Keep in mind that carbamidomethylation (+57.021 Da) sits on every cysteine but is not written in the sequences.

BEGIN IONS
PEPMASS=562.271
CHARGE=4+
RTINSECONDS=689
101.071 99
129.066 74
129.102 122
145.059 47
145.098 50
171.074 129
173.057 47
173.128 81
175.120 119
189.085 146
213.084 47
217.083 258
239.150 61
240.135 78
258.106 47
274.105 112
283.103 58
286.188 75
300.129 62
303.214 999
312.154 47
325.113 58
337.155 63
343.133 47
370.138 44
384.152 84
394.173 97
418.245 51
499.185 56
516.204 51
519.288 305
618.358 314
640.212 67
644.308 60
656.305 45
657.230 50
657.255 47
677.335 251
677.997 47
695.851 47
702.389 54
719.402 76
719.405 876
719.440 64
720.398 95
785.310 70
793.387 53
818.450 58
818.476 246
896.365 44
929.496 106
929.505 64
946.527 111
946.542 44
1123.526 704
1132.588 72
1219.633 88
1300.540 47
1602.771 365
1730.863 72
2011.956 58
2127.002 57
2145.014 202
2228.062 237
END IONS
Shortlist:
#1 TDGNQKPDGNSGEQVTVTDKR (confidence 0.99)
Modifications: none
Molecular formula: C89H148N30O38
Share of listed intensity explained: 78%
Bonds covered: 16 of 20
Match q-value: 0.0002
Fragment annotation: 175.120 [y(1)], 303.214 [y(2)], 418.245 [y(3)], 519.288 [y(4)], 618.358 [y(5)], 719.405 [y(6)], 818.476 [y(7)], 946.527 [y(8)], 1132.588 [y(10)], 1219.633 [y(11)], 695.851 [y(13)++], 1602.771 [y(15)], 1730.863 [y(16)], 677.335 [y(19)+++], 2145.014 [y(20)], 217.083 [b(2)], 274.105 [b(3)], 516.204 [b(5)], 644.308 [b(6)], 1300.540 [b(13)], 286.188 [y(2)-NH3], 702.389 [y(6)-NH3], 929.505 [y(8)-NH3], 793.387 [y(15)-NH3++], 2011.956 [y(19)-H2O], 2127.002 [y(20)-H2O], 370.138 [b(4)-H2O], 499.185 [b(5)-NH3], 896.365 [b(9)-NH3], 189.085 [a(2)], 1123.526 [p++], 145.059 [internal-SG], 173.057 [internal-DG], 213.084 [internal-PD], 258.106 [internal-EQ], 300.129 [internal-GNQ], 384.152 [internal-PDGN], 101.071 [Q immonium], 720.398 [y(6) M+1]

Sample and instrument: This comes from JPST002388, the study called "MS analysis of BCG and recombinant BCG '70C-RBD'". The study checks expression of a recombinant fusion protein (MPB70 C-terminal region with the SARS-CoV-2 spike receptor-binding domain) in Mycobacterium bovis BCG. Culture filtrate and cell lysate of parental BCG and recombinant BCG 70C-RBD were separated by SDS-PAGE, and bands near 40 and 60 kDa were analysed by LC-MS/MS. Experimental condition: organism: Mycobacterium bovis BCG; medium: Sauton medium; extract: SDS-PAGE gel band, in-gel trypsin digest. Protease: trypsin. Data were collected on TripleTOF 5600.